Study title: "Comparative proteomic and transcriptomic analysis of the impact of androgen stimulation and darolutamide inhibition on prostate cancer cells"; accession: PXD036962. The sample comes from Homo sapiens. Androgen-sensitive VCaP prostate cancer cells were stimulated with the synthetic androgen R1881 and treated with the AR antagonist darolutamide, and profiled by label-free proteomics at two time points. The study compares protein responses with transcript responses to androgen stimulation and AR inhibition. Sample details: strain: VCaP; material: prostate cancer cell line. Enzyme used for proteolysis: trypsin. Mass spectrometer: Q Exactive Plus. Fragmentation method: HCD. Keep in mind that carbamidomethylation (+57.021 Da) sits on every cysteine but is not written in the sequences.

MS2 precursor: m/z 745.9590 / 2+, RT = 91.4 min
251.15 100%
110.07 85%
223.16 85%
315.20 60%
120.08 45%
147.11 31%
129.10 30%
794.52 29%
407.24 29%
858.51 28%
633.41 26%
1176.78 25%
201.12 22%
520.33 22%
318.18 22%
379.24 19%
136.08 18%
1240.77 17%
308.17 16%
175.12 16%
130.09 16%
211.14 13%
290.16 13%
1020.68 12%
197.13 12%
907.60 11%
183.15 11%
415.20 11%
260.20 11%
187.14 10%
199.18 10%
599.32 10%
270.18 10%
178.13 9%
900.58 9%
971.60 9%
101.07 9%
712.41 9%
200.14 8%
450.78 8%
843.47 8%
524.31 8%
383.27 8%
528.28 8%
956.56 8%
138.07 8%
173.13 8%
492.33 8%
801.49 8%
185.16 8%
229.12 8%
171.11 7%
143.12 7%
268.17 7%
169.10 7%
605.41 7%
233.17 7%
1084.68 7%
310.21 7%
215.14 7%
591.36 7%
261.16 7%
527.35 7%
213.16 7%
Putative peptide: HLGVILPAVM[Oxidation]LALK (99%)
Chemical formula: C70H123N17O16S
Calculated monoisotopic mass: 1489.9054 Da
Explained intensity: 71%
Backbone bonds with an ion: 10 of 13
Taxon: Homo sapiens
Measured neutral mass: 1489.903 Da
Interpreted peaks: 251.15: b(2)+, 110.07: imm. H, 223.16: a(2)+, 147.11: y(1)+, 129.10: y(1)-H2O+, 794.52: y(8)-CH4SO+, 407.24: b(4)+, 858.51: y(8)+, 633.41: b(6)+, 1176.78: y(12)-CH4SO+, 520.33: b(5)+, 379.24: a(4)+, 1240.77: y(12)+, 308.17: b(3)+, 130.09: y(1)-NH3+, 211.14: internal LP, 290.16: b(3)-H2O+, 1020.68: y(10)-CH4SO+, 907.60: y(9)-CH4SO+, 183.15: internal LP-CO, 260.20: y(2)+, 599.32: internal PAVM[Oxidation]LA, 270.18: internal LGV, 900.58: b(9)+, 971.60: y(9)+, 450.78: b(9)++, 524.31: b(10)++, 383.27: internal LGVI, 528.28: internal PAVM[Oxidation]L, 492.33: a(5)+, 801.49: b(8)+, 185.16: internal VI-CO, 171.11: internal LG, 143.12: internal LG-CO, 268.17: internal PAV, 169.10: internal PA, 605.41: a(6)+, 1084.68: y(10)+, 591.36: y(5)+, 527.35: y(5)-CH4SO+, 213.16: internal VI